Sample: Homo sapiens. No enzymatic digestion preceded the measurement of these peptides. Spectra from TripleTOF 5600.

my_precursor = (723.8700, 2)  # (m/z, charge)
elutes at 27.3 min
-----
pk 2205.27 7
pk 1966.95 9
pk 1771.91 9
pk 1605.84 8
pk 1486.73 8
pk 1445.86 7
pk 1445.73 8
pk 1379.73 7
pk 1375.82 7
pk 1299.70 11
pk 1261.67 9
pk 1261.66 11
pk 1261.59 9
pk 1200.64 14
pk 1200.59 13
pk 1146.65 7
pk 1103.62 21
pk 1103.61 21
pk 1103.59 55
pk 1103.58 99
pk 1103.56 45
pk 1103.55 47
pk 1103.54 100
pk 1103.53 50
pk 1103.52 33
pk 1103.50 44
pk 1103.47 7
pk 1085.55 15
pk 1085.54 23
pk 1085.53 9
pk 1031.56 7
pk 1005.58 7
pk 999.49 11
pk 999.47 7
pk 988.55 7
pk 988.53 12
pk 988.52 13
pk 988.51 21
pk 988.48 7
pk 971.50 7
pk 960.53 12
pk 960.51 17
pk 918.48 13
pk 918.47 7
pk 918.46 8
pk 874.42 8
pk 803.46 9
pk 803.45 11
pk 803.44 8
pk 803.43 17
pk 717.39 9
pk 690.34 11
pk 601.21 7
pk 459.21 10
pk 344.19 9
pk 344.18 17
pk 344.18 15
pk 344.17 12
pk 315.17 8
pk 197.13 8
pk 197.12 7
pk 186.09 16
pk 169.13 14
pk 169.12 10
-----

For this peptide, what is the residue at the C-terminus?
Glutamate, E.

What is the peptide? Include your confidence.
NADLFRGTLDPVE - 0.99

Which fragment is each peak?
* 344.18 = y3
* 459.21 = y4
* 1146.65 = y10
* 1261.66 = y11
* 186.09 = b2
* 717.39 = b6
* 988.52 = b9
* 1103.54 = b10
* 1200.59 = b11
* 1299.70 = b12
* 971.50 = b9-NH3
* 1085.54 = b10-H2O
* 960.53 = a9

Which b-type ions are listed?
b2, b6, b9, b10, b11 and b12.

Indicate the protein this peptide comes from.
Heat shock cognate 71 kDa protein (HSPA8, P11142), residues 306 to 318.

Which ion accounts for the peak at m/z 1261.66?
m/z: 1261.66 | Ion: y11 | Description: the last 11 residues (DLFRGTLDPVE), charge 1+